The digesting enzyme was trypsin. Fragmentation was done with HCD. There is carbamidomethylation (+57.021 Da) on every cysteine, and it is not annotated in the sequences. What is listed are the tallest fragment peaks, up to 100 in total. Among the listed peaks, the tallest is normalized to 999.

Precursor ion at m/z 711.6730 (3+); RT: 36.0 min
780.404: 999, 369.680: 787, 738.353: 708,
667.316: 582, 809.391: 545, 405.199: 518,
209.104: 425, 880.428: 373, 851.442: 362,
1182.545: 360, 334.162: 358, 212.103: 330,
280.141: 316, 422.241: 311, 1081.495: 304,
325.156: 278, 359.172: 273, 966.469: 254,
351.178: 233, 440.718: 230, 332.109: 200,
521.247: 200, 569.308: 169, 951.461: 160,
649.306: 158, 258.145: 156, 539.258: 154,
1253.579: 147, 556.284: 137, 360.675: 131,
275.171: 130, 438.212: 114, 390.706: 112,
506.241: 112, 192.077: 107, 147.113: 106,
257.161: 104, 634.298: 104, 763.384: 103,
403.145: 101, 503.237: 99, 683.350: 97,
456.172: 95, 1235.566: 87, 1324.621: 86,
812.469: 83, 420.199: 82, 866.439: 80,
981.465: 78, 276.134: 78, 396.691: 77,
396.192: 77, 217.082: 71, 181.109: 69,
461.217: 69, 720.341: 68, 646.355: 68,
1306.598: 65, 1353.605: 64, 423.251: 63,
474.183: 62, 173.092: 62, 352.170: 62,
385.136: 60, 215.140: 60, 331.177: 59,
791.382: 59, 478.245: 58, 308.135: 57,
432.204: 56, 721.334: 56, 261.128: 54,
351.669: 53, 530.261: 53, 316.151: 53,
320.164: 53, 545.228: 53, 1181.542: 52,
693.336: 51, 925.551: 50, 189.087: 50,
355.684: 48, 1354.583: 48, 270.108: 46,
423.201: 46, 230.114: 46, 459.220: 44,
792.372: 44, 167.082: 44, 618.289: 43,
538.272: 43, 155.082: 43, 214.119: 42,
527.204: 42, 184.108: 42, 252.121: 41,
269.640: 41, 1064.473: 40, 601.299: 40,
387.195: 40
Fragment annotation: 147.113: y_1 | 275.171: y_2 | 422.241: y_3 | 569.308: y_4 | 683.350: y_5 | 780.404: y_6 | 390.706: y_6(2+) | 851.442: y_7 | 966.469: y_8 | 1081.495: y_9 | 1182.545: y_10 | 1253.579: y_11 | 1324.621: y_12 | 209.104: b_2 | 280.141: b_3 | 351.178: b_4 | 438.212: b_5 | 539.258: b_6 | 667.316: b_7 | 334.162: b_7(2+) | 738.353: b_8 | 369.680: b_8(2+) | 809.391: b_9 | 405.199: b_9(2+) | 880.428: b_10 | 440.718: b_10(2+) | 951.461: b_11 | 1353.605: b_15 | 257.161: y_2-H2O | 258.145: y_2-NH3 | 763.384: y_6-NH3 | 1064.473: y_9-NH3 | 1235.566: y_11-H2O | 618.289: y_11-H2O(2+) | 1306.598: y_12-H2O | 420.199: b_5-H2O | 521.247: b_6-H2O | 261.128: b_6-H2O(2+) | 649.306: b_7-H2O | 325.156: b_7-H2O(2+) | 720.341: b_8-H2O | 721.334: b_8-NH3 | 360.675: b_8-H2O(2+) | 791.382: b_9-H2O | 792.372: b_9-NH3 | 396.192: b_9-H2O(2+) | 432.204: b_10-NH3(2+) | 181.109: a_2 | 155.082: AT-H2O internal | 173.092: AT internal | 184.108: PN-CO internal | 189.087: ST internal | 212.103: PN internal | 214.119: AAA internal | 217.082: TD internal | 230.114: TQ internal | 276.134: FQ internal | 332.109: TDD internal | 359.172: PNF internal | 403.145: ATDD internal | 423.201: FFQ internal | 506.241: PNFF internal | 634.298: PNFFQ internal | 396.691: b_9-H2O(2+) iso1
Match: AHAASTQAAAATDDAPNFFQK, very high, 99%
Chemical formula: C92H137N27O32 | Calculated monoisotopic mass: 2131.9923 Da | Explained intensity: 85% | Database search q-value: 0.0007 | Measured neutral mass: 2131.997 Da | Peptide ends: one end was not made by the enzyme